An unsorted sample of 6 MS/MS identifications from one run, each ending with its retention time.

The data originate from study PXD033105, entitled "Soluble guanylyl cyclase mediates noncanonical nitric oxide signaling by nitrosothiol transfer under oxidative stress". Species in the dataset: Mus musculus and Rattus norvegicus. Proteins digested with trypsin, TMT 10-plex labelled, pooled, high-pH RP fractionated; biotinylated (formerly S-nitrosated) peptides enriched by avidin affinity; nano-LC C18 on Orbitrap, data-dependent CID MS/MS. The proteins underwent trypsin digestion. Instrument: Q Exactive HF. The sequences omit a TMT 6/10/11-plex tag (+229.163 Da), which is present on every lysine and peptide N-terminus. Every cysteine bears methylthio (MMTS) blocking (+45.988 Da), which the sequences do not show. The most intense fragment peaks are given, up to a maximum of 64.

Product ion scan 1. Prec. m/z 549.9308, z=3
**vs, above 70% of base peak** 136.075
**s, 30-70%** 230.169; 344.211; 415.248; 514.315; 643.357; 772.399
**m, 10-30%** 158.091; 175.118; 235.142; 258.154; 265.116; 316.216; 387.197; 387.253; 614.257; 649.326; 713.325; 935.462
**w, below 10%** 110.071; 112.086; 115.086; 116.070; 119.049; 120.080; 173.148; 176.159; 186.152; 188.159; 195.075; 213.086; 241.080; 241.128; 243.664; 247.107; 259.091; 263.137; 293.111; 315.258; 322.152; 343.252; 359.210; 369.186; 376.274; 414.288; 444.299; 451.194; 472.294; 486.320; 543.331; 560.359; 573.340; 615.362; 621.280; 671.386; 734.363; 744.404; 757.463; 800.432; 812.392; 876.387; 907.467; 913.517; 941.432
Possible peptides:
1) NAVEEYVYEM[+15.9949]R: 99%
Peak assignments:
136.075  immonium Y
415.248  b2
772.399  b5
344.211  b1
514.315  b3
643.357  b4
230.169  intact tag
387.253  a2
258.154  y2-CH4SO
614.257  y4
649.326  y5-CH4SO
175.118  y1
935.462  b6
387.197  y3-CH4SO
235.142  internal YV-CO
316.216  a1
158.091  y1-NH3
265.116  internal EY-CO
713.325  y5
486.320  a3
451.194  y3
744.404  a5
241.080  internal EE-H2O
812.392  y6-CH4SO
615.362  a4
322.152  y2
293.111  internal EY
259.091  internal EE
263.137  internal YV
941.432  y7-CH4SO
876.387  y6
907.467  a6
112.086  immonium R-NH3
tR = 128.3 min

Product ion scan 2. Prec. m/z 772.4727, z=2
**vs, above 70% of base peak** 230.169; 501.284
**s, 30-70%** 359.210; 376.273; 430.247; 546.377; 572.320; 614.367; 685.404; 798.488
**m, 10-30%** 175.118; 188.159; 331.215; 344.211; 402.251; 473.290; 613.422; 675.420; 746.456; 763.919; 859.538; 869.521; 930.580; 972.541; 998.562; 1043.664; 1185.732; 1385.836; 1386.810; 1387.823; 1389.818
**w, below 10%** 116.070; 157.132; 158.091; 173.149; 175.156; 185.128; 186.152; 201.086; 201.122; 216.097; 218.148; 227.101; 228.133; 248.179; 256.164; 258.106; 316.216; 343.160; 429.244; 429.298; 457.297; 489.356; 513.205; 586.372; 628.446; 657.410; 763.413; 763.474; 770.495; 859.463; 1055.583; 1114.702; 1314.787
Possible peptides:
1) EAALALAEGLK: 99%
Peak assignments:
230.169  intact tag
501.284  b3
359.210  b1
685.404  b5
430.247  b2
614.367  b4
798.488  b6
376.273  y1
546.377  y3
930.580  y7
331.215  a1
859.538  y6
402.251  a2
746.456  y5
998.562  b8
473.290  a3
869.521  b7
1185.732  y10
1043.664  y8
675.420  y4
586.372  a4
657.410  y4-H2O
256.164  internal AAL
157.132  internal AL-CO
1114.702  y9
1055.583  b9
489.356  y2
770.495  a6
185.128  internal AL
258.106  internal AEG
201.086  internal AE
tR = 165.6 min

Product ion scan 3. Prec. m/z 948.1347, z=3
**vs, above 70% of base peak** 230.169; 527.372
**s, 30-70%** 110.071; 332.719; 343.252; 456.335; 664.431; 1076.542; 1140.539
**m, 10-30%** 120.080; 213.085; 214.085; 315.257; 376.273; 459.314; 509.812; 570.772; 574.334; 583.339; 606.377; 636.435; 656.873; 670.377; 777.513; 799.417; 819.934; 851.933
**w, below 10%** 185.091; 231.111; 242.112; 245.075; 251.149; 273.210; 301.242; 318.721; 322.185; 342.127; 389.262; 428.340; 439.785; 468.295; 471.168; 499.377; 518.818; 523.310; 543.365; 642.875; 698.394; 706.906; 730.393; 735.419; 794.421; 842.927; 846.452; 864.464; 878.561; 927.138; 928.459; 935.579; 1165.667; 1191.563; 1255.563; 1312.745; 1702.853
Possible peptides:
1) ILAHLTGTEFM[+15.9949]QDPDEEFM[+15.9949]K: 99%
Peak assignments:
527.372  b3
230.169  intact tag
456.335  b2
110.071  immonium H
664.431  b4
343.252  b1
1140.539  y7
1076.542  y7-CH4SO
332.719  b4 2+
583.339  b9 2+
851.933  b13 2+
376.273  y1
574.334  b9-H2O 2+
777.513  b5
656.873  b10 2+
315.257  a1
636.435  a4
570.772  y7 2+
509.812  b8-H2O 2+
213.085  internal DP
120.080  immonium F
670.377  y3
606.377  y3-CH4SO
799.417  y4
1255.563  y8
1165.667  b9
1191.563  y8-CH4SO
251.149  internal HL
730.393  b11 2+
523.310  y2
518.818  b8 2+
468.295  b7 2+
928.459  y5
878.561  b6
499.377  a3
864.464  y5-CH4SO
842.927  b13-H2O 2+
439.785  b6 2+
342.127  internal PDE
185.091  internal DP-CO
735.419  y4-CH4SO
322.185  internal LAH
471.168  internal PDEE
428.340  a2
794.421  b12 2+
389.262  b5 2+
245.075  internal DE
935.579  b7
1312.745  b10
1702.853  b13
tR = 165.1 min

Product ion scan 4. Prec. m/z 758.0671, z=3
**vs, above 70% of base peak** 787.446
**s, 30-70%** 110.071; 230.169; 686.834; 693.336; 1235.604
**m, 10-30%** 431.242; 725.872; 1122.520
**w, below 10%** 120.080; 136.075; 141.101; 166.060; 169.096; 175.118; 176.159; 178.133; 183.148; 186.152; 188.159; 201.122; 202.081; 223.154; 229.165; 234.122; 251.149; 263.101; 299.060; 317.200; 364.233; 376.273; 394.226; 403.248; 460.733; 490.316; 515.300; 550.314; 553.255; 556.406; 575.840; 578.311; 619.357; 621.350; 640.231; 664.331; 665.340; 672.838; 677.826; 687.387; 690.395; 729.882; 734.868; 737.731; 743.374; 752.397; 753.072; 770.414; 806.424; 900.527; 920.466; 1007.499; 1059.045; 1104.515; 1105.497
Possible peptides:
1) SNFDLNSDLHLPAENK: 99%
Peak assignments:
787.446  y5
110.071  immonium H
693.336  b4
230.169  intact tag
1235.604  b9
686.834  b10 2+
1122.520  b8
431.242  b2
376.273  y1
251.149  internal LH
490.316  y2
900.527  y6
806.424  b5
550.314  a3
743.374  b11 2+
317.200  b1
223.154  internal LH-CO
619.357  y3
690.395  y4
578.311  b3
394.226  y5 2+
120.080  immonium F
169.096  internal PA
141.101  internal PA-CO
920.466  b6
734.868  b11-NH3 2+
403.248  a2
364.233  internal LHL
677.826  b10-H2O 2+
665.340  a4
202.081  internal NS
1104.515  b8-H2O
575.840  y8 2+
752.397  precursor-NH3 3+
1007.499  b7
770.414  y5-NH3
263.101  internal FD
1105.497  b8-NH3
tR = 155.1 min

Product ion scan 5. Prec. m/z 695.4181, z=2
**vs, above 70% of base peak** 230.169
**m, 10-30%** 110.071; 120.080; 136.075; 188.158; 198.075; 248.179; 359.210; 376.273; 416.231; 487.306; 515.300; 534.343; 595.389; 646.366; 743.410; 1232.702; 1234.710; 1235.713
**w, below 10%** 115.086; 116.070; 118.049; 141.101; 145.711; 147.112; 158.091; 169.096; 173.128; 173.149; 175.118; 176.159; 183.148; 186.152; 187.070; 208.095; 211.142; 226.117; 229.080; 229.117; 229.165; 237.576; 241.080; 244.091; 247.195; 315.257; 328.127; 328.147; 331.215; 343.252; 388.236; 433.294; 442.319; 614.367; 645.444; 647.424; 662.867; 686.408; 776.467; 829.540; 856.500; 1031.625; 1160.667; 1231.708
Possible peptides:
1) EGVVEITGK: 99%
Peak assignments:
230.169  intact tag
376.273  y1
359.210  b1
515.300  b3
487.306  a3
534.343  y3
416.231  b2
743.410  b5
433.294  y2
331.215  a1
686.408  precursor-H2O 2+
1031.625  y8
388.236  a2
856.500  b6
776.467  y5
647.424  y4
614.367  b4
tR = 126.7 min

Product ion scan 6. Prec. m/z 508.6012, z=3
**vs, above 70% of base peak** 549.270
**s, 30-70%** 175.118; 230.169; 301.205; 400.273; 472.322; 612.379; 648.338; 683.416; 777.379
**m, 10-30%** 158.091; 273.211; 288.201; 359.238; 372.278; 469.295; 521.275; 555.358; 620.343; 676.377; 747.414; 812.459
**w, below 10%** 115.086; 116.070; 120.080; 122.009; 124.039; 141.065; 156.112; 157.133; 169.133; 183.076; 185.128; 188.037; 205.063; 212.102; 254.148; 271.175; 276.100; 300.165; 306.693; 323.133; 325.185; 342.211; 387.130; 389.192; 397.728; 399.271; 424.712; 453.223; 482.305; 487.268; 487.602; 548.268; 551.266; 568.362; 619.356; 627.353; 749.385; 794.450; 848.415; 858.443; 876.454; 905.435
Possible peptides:
1) AVCVEAGM[+15.9949]IALR: 99%
Peak assignments:
549.270  b3
400.273  b2
301.205  b1
648.338  b4
777.379  b5
612.379  y6-CH4SO
230.169  intact tag
472.322  y4
683.416  y7-CH4SO
175.118  y1
359.238  y3
273.211  a1
676.377  y6
372.278  a2
521.275  a3
620.343  a4
747.414  y7
555.358  y5-CH4SO
812.459  y8-CH4SO
288.201  y2
158.091  y1-NH3
905.435  b7
342.211  y3-NH3
271.175  y2-NH3
157.133  internal IA-CO
619.356  y5
185.128  internal IA
749.385  a5
276.100  internal AGM[+15.9949]
205.063  internal GM[+15.9949]
876.454  y8
858.443  y8-H2O
487.602  precursor-CH4SO 3+ 13C
848.415  b6
487.268  precursor-CH4SO 3+
tR = 164.2 min